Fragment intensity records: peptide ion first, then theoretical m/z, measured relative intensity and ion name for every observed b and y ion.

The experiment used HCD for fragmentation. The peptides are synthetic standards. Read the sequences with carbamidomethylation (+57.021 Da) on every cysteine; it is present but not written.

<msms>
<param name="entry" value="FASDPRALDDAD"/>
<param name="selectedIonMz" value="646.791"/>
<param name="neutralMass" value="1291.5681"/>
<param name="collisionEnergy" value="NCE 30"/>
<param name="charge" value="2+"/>
<ions>
<Peak mz="134.045" ab="12.0" assignment="y1"/>
<Peak mz="205.082" ab="11.0" assignment="y2"/>
<Peak mz="219.113" ab="55.0" assignment="b2"/>
<Peak mz="306.145" ab="7.0" assignment="b3"/>
<Peak mz="421.172" ab="11.0" assignment="b4"/>
<Peak mz="544.754" ab="7.0" assignment="b10++"/>
<Peak mz="872.411" ab="100.0" assignment="y8"/>
<Peak mz="973.474" ab="7.0" assignment="b9"/>
<Peak mz="987.438" ab="6.0" assignment="y9"/>
<Peak mz="1074.470" ab="31.0" assignment="y10"/>
<Peak mz="1088.501" ab="20.0" assignment="b10"/>
<Peak mz="1145.507" ab="10.0" assignment="y11"/>
<Peak mz="1159.538" ab="5.0" assignment="b11"/>
</ions>
</msms>

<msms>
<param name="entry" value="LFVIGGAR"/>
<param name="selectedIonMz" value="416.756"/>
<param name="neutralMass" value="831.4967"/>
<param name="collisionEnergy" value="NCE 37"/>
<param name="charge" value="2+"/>
<ions>
<Peak mz="175.119" ab="33.0" assignment="y1"/>
<Peak mz="246.156" ab="1.0" assignment="y2"/>
<Peak mz="261.160" ab="56.0" assignment="b2"/>
<Peak mz="303.178" ab="7.0" assignment="y3"/>
<Peak mz="360.199" ab="62.0" assignment="y4"/>
<Peak mz="473.283" ab="86.0" assignment="y5"/>
<Peak mz="572.352" ab="100.0" assignment="y6"/>
<Peak mz="719.420" ab="24.0" assignment="y7"/>
</ions>
</msms>

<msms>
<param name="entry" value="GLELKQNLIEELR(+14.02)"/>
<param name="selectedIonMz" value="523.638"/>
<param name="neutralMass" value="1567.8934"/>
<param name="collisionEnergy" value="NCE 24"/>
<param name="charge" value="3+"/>
<ions>
<Peak mz="171.113" ab="16.0" assignment="b2"/>
<Peak mz="189.135" ab="4.0" assignment="y1"/>
<Peak mz="280.656" ab="1.0" assignment="y4++"/>
<Peak mz="300.155" ab="6.0" assignment="b3"/>
<Peak mz="302.219" ab="5.0" assignment="y2"/>
<Peak mz="337.198" ab="11.0" assignment="y5++"/>
<Peak mz="392.222" ab="7.0" assignment="b7++"/>
<Peak mz="393.740" ab="1.0" assignment="y6++"/>
<Peak mz="413.239" ab="2.0" assignment="b4"/>
<Peak mz="431.261" ab="14.0" assignment="y3"/>
<Peak mz="448.764" ab="21.0" assignment="b8++"/>
<Peak mz="505.306" ab="4.0" assignment="b9++"/>
<Peak mz="560.304" ab="100.0" assignment="y4"/>
<Peak mz="569.827" ab="1.0" assignment="b10++"/>
<Peak mz="578.838" ab="10.0" assignment="y9++"/>
<Peak mz="634.348" ab="1.0" assignment="b11++"/>
<Peak mz="635.380" ab="26.0" assignment="y10++"/>
<Peak mz="669.393" ab="2.0" assignment="b6"/>
<Peak mz="673.388" ab="54.0" assignment="y5"/>
<Peak mz="690.890" ab="16.0" assignment="b12++"/>
<Peak mz="699.901" ab="50.0" assignment="y11++"/>
<Peak mz="783.436" ab="30.0" assignment="b7"/>
<Peak mz="786.472" ab="1.0" assignment="y6"/>
<Peak mz="896.520" ab="36.0" assignment="b8"/>
<Peak mz="1009.604" ab="3.0" assignment="b9"/>
<Peak mz="1028.573" ab="2.0" assignment="y8"/>
</ions>
</msms>

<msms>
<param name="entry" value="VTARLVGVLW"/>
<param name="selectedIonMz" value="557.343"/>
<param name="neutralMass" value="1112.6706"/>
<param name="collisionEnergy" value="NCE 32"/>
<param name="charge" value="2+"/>
<ions>
<Peak mz="201.123" ab="1.0" assignment="b2"/>
<Peak mz="205.097" ab="57.0" assignment="y1"/>
<Peak mz="318.181" ab="32.0" assignment="y2"/>
<Peak mz="349.221" ab="3.0" assignment="b7++"/>
<Peak mz="398.756" ab="1.0" assignment="b8++"/>
<Peak mz="428.262" ab="4.0" assignment="b4"/>
<Peak mz="541.346" ab="4.0" assignment="b5"/>
<Peak mz="640.414" ab="9.0" assignment="b6"/>
<Peak mz="697.436" ab="31.0" assignment="b7"/>
<Peak mz="796.504" ab="100.0" assignment="b8"/>
<Peak mz="909.588" ab="78.0" assignment="b9"/>
<Peak mz="913.562" ab="6.0" assignment="y8"/>
<Peak mz="1014.609" ab="4.0" assignment="y9"/>
</ions>
</msms>

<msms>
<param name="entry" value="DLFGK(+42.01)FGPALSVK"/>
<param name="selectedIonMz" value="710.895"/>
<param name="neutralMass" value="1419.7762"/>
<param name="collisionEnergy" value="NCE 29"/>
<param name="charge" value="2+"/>
<ions>
<Peak mz="147.113" ab="7.0" assignment="y1"/>
<Peak mz="229.118" ab="33.0" assignment="b2"/>
<Peak mz="246.181" ab="5.0" assignment="y2"/>
<Peak mz="333.213" ab="23.0" assignment="y3"/>
<Peak mz="376.187" ab="7.0" assignment="b3"/>
<Peak mz="446.297" ab="4.0" assignment="y4"/>
<Peak mz="494.795" ab="13.0" assignment="y9++"/>
<Peak mz="523.306" ab="4.0" assignment="y10++"/>
<Peak mz="596.840" ab="49.0" assignment="y11++"/>
<Peak mz="603.314" ab="20.0" assignment="b5"/>
<Peak mz="614.387" ab="26.0" assignment="y6"/>
<Peak mz="653.382" ab="4.0" assignment="y12++"/>
<Peak mz="671.409" ab="85.0" assignment="y7"/>
<Peak mz="750.382" ab="6.0" assignment="b6"/>
<Peak mz="818.477" ab="100.0" assignment="y8"/>
<Peak mz="988.583" ab="16.0" assignment="y9"/>
<Peak mz="1045.604" ab="72.0" assignment="y10"/>
<Peak mz="1192.672" ab="19.0" assignment="y11"/>
</ions>
</msms>

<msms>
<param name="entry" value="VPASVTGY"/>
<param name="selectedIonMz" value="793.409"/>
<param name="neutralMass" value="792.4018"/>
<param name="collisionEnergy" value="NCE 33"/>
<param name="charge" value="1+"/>
<ions>
<Peak mz="182.081" ab="24.4" assignment="y1"/>
<Peak mz="197.128" ab="39.5" assignment="b2"/>
<Peak mz="239.103" ab="8.1" assignment="y2"/>
<Peak mz="268.166" ab="30.2" assignment="b3"/>
<Peak mz="340.150" ab="31.4" assignment="y3"/>
<Peak mz="355.198" ab="100.0" assignment="b4"/>
<Peak mz="454.266" ab="34.9" assignment="b5"/>
<Peak mz="555.314" ab="17.4" assignment="b6"/>
<Peak mz="612.335" ab="25.6" assignment="b7"/>
<Peak mz="694.341" ab="33.7" assignment="y7"/>
</ions>
</msms>